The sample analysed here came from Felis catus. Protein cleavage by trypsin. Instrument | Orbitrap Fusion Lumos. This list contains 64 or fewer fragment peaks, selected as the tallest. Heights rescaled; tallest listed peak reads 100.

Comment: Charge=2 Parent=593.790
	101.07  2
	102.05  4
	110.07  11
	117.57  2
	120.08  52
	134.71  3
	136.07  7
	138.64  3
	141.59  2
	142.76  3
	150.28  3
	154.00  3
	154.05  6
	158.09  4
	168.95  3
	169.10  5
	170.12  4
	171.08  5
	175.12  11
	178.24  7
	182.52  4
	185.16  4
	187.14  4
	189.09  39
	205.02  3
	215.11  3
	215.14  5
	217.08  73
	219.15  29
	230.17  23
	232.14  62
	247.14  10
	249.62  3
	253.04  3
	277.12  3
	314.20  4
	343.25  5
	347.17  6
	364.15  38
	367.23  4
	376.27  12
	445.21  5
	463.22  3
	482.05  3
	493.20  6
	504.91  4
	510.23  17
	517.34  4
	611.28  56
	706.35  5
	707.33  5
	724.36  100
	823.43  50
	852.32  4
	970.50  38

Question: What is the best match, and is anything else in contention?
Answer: SEFVLTYDGR [near certain]

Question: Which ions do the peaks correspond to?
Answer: 175.12 y1; 232.14 y2; 347.17 y3; 510.23 y4; 611.28 y5; 724.36 y6; 823.43 y7; 970.50 y8; 217.08 b2; 364.15 b3; 463.22 b4; 158.09 y1-NH3; 215.11 y2-NH3; 493.20 y4-NH3; 706.35 y6-H2O; 707.33 y6-NH3; 445.21 b4-H2O; 189.09 a2; 187.14 internal LT-CO; 215.14 internal LT; 219.15 internal FV-CO; 247.14 internal FV; 277.12 internal EF; 314.20 internal VLT; 102.05 immonium E; 120.08 immonium F; 136.07 immonium Y